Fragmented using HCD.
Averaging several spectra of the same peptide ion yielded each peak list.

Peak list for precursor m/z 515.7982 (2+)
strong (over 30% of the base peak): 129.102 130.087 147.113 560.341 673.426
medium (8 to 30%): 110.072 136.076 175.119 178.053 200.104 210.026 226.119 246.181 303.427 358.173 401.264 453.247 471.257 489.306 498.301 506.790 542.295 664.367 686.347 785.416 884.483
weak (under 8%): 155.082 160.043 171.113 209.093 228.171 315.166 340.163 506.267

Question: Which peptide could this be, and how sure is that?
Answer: GGDKLASGVVK (confidence 99%)

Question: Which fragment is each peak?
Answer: y1-H2O 129.102, y1 147.113, y7 673.426, y6 560.341, y1-NH3 130.087, y2 246.181, b9 785.416, b5 471.257, y8++ 401.264, b8 686.347, precursor-H2O++ 506.790, b10 884.483, y5 489.306, b5-H2O 453.247, b6 542.295, b4 358.173, b4-H2O 340.163, b7++ 315.166, y2-H2O 228.171

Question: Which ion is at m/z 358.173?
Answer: mz=358.173; ion=b4; description=the first 4 residues (GGDK), charge 1+

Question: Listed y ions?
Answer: y1, y2, y5, y6, y7 and y8.

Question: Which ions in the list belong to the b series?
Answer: b4, b5, b6, b7, b8, b9 and b10.